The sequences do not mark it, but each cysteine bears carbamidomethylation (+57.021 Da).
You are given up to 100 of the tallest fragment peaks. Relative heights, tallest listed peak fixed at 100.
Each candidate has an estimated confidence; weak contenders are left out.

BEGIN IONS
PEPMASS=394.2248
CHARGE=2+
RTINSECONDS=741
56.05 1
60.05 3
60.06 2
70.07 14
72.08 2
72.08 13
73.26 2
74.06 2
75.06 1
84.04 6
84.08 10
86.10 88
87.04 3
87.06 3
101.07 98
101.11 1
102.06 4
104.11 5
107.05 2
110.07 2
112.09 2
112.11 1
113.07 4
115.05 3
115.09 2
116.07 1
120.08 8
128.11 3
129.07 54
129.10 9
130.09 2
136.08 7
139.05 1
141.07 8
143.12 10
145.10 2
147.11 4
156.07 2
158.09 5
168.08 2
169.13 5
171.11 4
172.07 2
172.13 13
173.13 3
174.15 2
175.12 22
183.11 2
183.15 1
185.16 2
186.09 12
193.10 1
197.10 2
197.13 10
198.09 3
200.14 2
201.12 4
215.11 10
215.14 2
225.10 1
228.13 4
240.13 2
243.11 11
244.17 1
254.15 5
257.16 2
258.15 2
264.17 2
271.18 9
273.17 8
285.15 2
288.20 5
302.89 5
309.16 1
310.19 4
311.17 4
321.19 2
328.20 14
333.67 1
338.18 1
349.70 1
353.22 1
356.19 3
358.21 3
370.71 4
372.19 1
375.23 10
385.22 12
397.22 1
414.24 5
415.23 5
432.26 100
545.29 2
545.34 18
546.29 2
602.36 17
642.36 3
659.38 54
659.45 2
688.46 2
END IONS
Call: GAGGLGSLR, 99%
Formula: C32H58N12O11
Bonds covered: 7 of 8
Source protein: Desmin (Des, P31001)
Protein positions: 62-70
Precursor neutral mass: 786.435 Da
Residues whose order the peaks leave open: G1-A2
Labelled peaks: 60.05 (immonium S) | 86.10 (immonium L/I) | 87.06 (int GG-CO) | 101.07 (a2) | 112.09 (immonium R-NH3) | 115.05 (int GG) | 129.07 (b2) | 143.12 (int GL-CO) | 158.09 (a3) | 168.08 (b3-H2O) | 171.11 (int GL) | 173.13 (int SL-CO) | 175.12 (y1) | 183.11 (int SL-H2O) | 186.09 (b3) | 201.12 (int SL) | 215.11 (a4) | 225.10 (b4-H2O) | 228.13 (int GGL) | 240.13 (int LGS-H2O) | 243.11 (b4) | 258.15 (int LGS) | 264.17 (y5-H2O²⁺) | 271.18 (y2-NH3) | 273.17 (y5²⁺) | 285.15 (int GGLG) | 288.20 (y2) | 321.19 (y7-H2O²⁺) | 328.20 (a5) | 338.18 (b5-H2O) | 356.19 (b5) | 358.21 (y3-NH3) | 375.23 (y3) | 385.22 (p-H2O²⁺) | 414.24 (y4-H2O) | 415.23 (y4-NH3) | 432.26 (y4) | 545.34 (y5) | 602.36 (y6) | 642.36 (y7-NH3) | 659.38 (y7)

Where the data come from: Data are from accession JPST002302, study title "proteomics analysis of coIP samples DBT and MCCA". The sample material stems from Mus musculus. Experimental condition: treatment: IgG control pull-down. The sample was digested using trypsin. These are HCD spectra acquired on Q Exactive.